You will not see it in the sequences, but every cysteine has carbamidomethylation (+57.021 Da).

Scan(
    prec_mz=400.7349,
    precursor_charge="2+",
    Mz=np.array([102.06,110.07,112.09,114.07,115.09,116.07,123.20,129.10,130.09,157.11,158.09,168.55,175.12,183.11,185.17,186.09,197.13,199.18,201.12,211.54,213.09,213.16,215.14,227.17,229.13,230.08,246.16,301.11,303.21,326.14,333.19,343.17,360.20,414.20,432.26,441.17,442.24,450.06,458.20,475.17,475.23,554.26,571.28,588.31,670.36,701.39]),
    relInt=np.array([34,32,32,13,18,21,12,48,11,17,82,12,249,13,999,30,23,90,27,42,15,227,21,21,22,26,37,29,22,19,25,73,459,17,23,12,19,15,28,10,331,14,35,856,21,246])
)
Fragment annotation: a(2)+ = 185.17, y(5)+ = 588.31, y(3)+ = 360.20, y(4)+ = 475.23, y(1)+ = 175.12, y(6)+ = 701.39, b(2)+ = 213.16, internal-LL-CO = 199.18, y(1)-NH3+ = 158.09, y(3)-NH3+ = 343.17, y(2)+ = 246.16, y(5)-NH3+ = 571.28, imm R-NH3 = 112.09, internal-NA = 186.09, internal-DNA = 301.11, y(4)-NH3+ = 458.20, internal-DN = 230.08, internal-LL = 227.17, internal-LDNA = 414.20, y(1)-H2O+ = 157.11
Best hit: VLLDNAR
Reliability: secure, 99%
Modified residues: none; Chemical formula: C34H61N11O11; Calculated mass: 799.4552 Da; Precursor error: +0.1 ppm; Share of listed intensity explained: 88%; Backbone bonds with an ion: 6 of 6; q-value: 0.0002; Protein match: Hemerythrin domain-containing protein (PHG264, Q7WX78); Position in protein: 83-89; Species: Cupriavidus necator; Observed mass: 799.455 Da

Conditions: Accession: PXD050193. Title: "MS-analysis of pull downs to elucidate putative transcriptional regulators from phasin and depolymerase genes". Organism(s): Cupriavidus necator H16. Sample details: strain: Re2058/pCB113 (derived from H16); material: promoter pull-down eluate from crude protein extract; medium: mineral salts medium with canola oil and urea; treatment: promoter DNA pull-down. Proteolysis: trypsin. Acquired on Q Exactive HF. Peaks come from MaxQuant's processed lists, in which most multiply charged fragments are given as 1+.